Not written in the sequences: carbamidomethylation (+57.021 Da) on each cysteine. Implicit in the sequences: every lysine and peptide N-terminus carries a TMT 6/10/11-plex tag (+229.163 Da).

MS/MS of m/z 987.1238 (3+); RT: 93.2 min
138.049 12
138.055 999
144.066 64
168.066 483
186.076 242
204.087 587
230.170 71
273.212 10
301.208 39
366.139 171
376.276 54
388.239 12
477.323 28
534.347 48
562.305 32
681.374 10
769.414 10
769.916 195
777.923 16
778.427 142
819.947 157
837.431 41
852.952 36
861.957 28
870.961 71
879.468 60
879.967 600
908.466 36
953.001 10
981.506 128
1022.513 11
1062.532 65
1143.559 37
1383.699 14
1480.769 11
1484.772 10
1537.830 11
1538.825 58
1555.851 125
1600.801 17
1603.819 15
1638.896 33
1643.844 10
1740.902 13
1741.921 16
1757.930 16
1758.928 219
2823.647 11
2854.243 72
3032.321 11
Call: ASSSFQAN[Glycan:HexNAc3Hex4Fuc1]GTK
Confidence in the match: highly likely, 90%
Modified residues: an N-glycan of composition HexNAc3Hex4Fuc1 on N8 | Molecular formula: C115[13C]8H201N19[15N]2O61 | Intensity explained: 82% | Cleavages seen: 8 of 10 | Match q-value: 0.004 | Taxon: Homo sapiens | Order not fixed by the main ion series: F5-Q6
Matched peaks:
HexNAc fragment oxonium	138.055
HexNAc fragment oxonium	144.066
HexNAc-2H2O oxonium	168.066
HexNAc-H2O oxonium	186.076
HexNAc oxonium	204.087
tag ion	230.170
a1	273.212
b1	301.208
HexHexNAc oxonium	366.139
y1	376.276
b2	388.239
y2	477.323
y3	534.347
b4	562.305
Y0(2+)	778.427
b6	837.431
Y1(2+)	879.967
b7	908.466
Y1+Fuc(2+)	953.001
Y2(2+)	981.506
b8	1022.513
Y3(2+)	1062.532
Y4(2+)	1143.559
Y0	1555.851
Y1	1758.928

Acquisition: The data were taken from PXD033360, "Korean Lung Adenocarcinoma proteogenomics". The sample is from Homo sapiens. Digested with trypsin. The instrument in this experiment was Q Exactive; ions were fragmented by HCD.